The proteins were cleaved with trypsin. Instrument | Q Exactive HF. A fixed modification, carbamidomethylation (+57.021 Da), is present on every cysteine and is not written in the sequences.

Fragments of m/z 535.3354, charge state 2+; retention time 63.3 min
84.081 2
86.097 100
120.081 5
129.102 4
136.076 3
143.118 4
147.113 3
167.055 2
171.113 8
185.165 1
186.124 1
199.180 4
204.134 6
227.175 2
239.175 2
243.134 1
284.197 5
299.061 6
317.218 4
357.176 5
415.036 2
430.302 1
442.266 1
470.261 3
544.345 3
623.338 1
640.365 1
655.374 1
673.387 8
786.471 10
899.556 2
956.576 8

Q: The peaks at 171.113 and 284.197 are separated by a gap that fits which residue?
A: With a residue mass of 113.084, leucine or isoleucine (L/I) matches the gap of 113.084.

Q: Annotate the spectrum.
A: 147.113 -> y1+; 204.134 -> y2+; 317.218 -> y3+; 430.302 -> y4+; 544.345 -> y5+; 673.387 -> y6+; 786.471 -> y7+; 899.556 -> y8+; 956.576 -> y9+; 171.113 -> b2+; 284.197 -> b3+; 640.365 -> b6+; 129.102 -> y1-H2O+; 186.124 -> y2-H2O+; 655.374 -> y6-H2O+; 623.338 -> b6-NH3+; 143.118 -> a2+; 199.180 -> int II-CO; 227.175 -> int II; 243.134 -> int IE; 357.176 -> int IEN; 470.261 -> int IIEN; 84.081 -> immonium K-NH3; 86.097 -> immonium L/I

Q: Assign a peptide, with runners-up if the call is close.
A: IGIIENLLGK
Confidence in the match: 99%
Alternatives: none close

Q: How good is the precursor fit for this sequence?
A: The theoretical m/z is 535.3344, which gives an error of +1.8 ppm.

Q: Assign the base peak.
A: You are looking at immonium L/I at m/z 86.097, which corresponds to the immonium ion of leucine or isoleucine.

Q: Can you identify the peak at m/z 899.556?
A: The signal at m/z 899.556 is annotated y8+: the last 8 residues (IIENLLGK), charge 1+.